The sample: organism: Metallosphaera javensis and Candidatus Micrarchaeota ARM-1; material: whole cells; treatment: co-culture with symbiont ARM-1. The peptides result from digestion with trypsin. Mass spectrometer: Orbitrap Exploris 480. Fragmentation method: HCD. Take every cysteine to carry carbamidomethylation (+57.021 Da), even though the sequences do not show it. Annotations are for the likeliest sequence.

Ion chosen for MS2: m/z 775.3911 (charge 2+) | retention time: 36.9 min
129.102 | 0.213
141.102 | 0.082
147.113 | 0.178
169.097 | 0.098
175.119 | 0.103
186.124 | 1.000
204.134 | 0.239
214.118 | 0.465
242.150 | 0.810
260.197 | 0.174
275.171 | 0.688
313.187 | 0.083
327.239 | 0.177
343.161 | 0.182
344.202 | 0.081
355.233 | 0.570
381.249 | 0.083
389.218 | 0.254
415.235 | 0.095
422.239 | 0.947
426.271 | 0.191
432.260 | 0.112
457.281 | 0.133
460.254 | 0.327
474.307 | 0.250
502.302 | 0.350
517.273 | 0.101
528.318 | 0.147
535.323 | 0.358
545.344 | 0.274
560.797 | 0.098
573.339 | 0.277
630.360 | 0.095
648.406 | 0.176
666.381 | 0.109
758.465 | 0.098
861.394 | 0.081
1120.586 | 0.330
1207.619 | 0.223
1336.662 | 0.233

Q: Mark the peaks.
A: {"y1-H2O": 129.102, "y1": 147.113, "a2": 186.124, "b2": 214.118, "y2": 260.197, "b3": 343.161, "y9++": 560.797, "y5": 666.381, "y9": 1120.586, "y10": 1207.619, "y11": 1336.662}

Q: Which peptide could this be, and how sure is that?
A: NVESPEEVYKDIK (prob. 99%)

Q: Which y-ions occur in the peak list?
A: y1, y2, y5, y9, y10 and y11.

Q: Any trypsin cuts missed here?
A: Missed sites: 1, after K10.

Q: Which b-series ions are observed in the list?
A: b2 and b3.

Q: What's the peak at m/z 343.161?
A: Identity of m/z 343.161: b3 - the first 3 residues (NVE), charge 1+.